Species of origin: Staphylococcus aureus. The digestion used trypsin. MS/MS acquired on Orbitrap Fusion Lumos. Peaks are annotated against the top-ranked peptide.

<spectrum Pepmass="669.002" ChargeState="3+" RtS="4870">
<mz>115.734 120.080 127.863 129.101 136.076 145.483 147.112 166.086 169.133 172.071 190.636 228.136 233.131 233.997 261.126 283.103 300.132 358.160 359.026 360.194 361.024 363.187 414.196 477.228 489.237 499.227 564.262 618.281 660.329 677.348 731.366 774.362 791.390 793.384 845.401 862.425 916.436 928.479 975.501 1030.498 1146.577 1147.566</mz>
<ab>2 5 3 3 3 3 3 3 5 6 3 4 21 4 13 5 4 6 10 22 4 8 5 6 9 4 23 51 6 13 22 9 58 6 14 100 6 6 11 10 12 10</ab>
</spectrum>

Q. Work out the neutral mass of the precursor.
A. Computed: 2003.984 Da. Method: (m/z − 1.00728) × 3.

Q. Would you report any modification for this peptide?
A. Yes, report oxidation on M1.

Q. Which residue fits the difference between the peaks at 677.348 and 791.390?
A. The gap amounts to 114.042; the matching residue is asparagine (N) at residue mass 114.043.

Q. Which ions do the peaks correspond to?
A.
  147.11 y1
  363.19 y3
  477.23 y4
  564.26 y5
  677.35 y6
  791.39 y7
  862.43 y8
  975.50 y9
  1146.58 y11
  261.13 b2
  360.19 b3
  489.24 b4
  618.28 b5
  731.37 b6
  916.44 b8
  1030.50 b9
  129.10 y1-H2O
  660.33 y6-NH3
  774.36 y7-NH3
  845.40 y8-NH3
  233.13 a2
  172.07 internal GN
  228.14 internal NI
  300.13 internal QGN
  358.16 internal VEE

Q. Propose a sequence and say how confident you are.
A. M(ox)IVEEIQGNIANLSNSEK
Certainty: 99%
Also possible: none

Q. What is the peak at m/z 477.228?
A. m/z 477.228, ion y4, the last 4 residues (NSEK), charge 1+.